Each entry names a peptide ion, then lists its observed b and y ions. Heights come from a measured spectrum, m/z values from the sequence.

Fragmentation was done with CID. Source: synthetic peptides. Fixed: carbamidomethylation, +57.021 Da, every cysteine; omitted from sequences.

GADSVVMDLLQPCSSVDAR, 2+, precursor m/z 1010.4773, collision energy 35
361.18 (Intensität 2) (y3), 529.26 (Intensität 2) (b6), 547.28 (Intensität 1) (y5), 623.32 (Intensität 1) (y11(2+)), 634.32 (Intensität 3) (y6)
660.30 (Intensität 1) (b7), 680.83 (Intensität 1) (y12(2+)), 775.33 (Intensität 3) (b8), 794.35 (Intensität 3) (y7), 795.88 (Intensität 1) (y14(2+))
845.42 (Intensität 2) (y15(2+)), 888.41 (Intensität 17) (b9), 891.40 (Intensität 100) (y8), 946.45 (Intensität 5) (y17(2+)), 981.97 (Intensität 3) (y18(2+))
1001.50 (Intensität 24) (b10), 1019.46 (Intensität 7) (y9), 1129.56 (Intensität 35) (b11), 1132.54 (Intensität 9) (y10), 1245.63 (Intensität 3) (y11)
1360.65 (Intensität 3) (y12), 1386.64 (Intensität 2) (b13), 1473.67 (Intensität 1) (b14), 1491.69 (Intensität 3) (y13), 1590.76 (Intensität 1) (y14)
1659.77 (Intensität 1) (b16), 1776.86 (Intensität 2) (y16), 1845.84 (Intensität 1) (b18)

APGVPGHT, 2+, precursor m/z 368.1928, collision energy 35
120.07 (Intensität 1) (y1), 169.10 (Intensität 14) (b2), 206.10 (Intensität 2) (y4(2+)), 226.12 (Intensität 3) (b3), 255.64 (Intensität 1) (y5(2+))
257.12 (Intensität 3) (y2), 308.66 (Intensität 12) (b7(2+)), 314.15 (Intensität 1) (y3), 325.19 (Intensität 73) (b4), 332.67 (Intensität 96) (y7(2+))
411.20 (Intensität 100) (y4), 422.24 (Intensität 1) (b5), 510.27 (Intensität 3) (y5), 567.29 (Intensität 35) (y6), 616.32 (Intensität 2) (b7)
664.34 (Intensität 2) (y7)

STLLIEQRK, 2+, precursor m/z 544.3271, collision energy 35
189.09 (Intensität 4) (b2), 302.17 (Intensität 26) (b3), 303.21 (Intensität 13) (y2), 337.20 (Intensität 4) (y5(2+)), 393.75 (Intensität 29) (y6(2+))
415.26 (Intensität 33) (b4), 431.27 (Intensität 45) (y3), 450.29 (Intensität 68) (y7(2+)), 471.27 (Intensität 1) (b8(2+)), 500.81 (Intensität 9) (y8(2+))
528.34 (Intensität 9) (b5), 560.32 (Intensität 71) (y4), 657.38 (Intensität 8) (b6), 673.40 (Intensität 100) (y5), 785.44 (Intensität 1) (b7)
786.48 (Intensität 46) (y6), 899.57 (Intensität 13) (y7), 941.54 (Intensität 11) (b8)

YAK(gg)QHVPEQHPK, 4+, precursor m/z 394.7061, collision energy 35
147.11 (Intensität 3) (y1), 235.11 (Intensität 8) (b2), 244.17 (Intensität 23) (y2), 248.13 (Intensität 4) (b5(3+)), 255.15 (Intensität 12) (y4(2+))
278.82 (Intensität 6) (y7(3+)), 281.15 (Intensität 2) (b6(3+)), 303.16 (Intensität 2) (b4(2+)), 319.67 (Intensität 2) (y5(2+)), 324.51 (Intensität 5) (y8(3+))
356.51 (Intensität 4) (b8(3+)), 367.19 (Intensität 7) (y9(3+)), 368.19 (Intensität 100) (y6(2+)), 371.69 (Intensität 29) (b5(2+)), 381.22 (Intensität 9) (y3)
399.20 (Intensität 1) (b9(3+)), 417.73 (Intensität 17) (y7(2+)), 421.22 (Intensität 37) (b6(2+)), 444.89 (Intensität 13) (b10(3+)), 447.91 (Intensität 25) (y10(3+))
469.75 (Intensität 6) (b7(2+)), 471.58 (Intensität 19) (y11(3+)), 477.25 (Intensität 5) (b3), 486.26 (Intensität 8) (y8(2+)), 509.28 (Intensität 4) (y4)
534.27 (Intensität 37) (b8(2+)), 550.29 (Intensität 1) (y9(2+)), 598.30 (Intensität 10) (b9(2+)), 605.30 (Intensität 2) (b4), 638.33 (Intensität 3) (y5)
666.83 (Intensität 3) (b10(2+)), 735.38 (Intensität 13) (y6), 742.36 (Intensität 4) (b5), 841.43 (Intensität 5) (b6)

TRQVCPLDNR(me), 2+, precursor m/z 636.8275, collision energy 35
258.16 (Intensität 3) (b2), 303.18 (Intensität 54) (y2), 418.20 (Intensität 2) (y3), 485.28 (Intensität 2) (b4), 542.76 (Intensität 1) (b9(2+))
586.30 (Intensität 1) (y9(2+)), 628.34 (Intensität 52) (y5), 645.31 (Intensität 3) (b5), 788.37 (Intensität 5) (y6), 855.45 (Intensität 3) (b7)
887.44 (Intensität 3) (y7), 970.48 (Intensität 100) (b8), 1015.50 (Intensität 5) (y8), 1084.52 (Intensität 4) (b9)

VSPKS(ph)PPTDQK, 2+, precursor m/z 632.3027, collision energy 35
275.17 (Intensität 5) (y2), 412.26 (Intensität 3) (b4), 490.73 (Intensität 11) (y8(2+)), 539.25 (Intensität 25) (y9(2+)), 579.25 (Intensität 2) (b5)
582.77 (Intensität 100) (y10(2+)), 588.30 (Intensität 6) (y5), 685.35 (Intensität 14) (y6), 852.35 (Intensität 2) (y7), 989.43 (Intensität 6) (b9)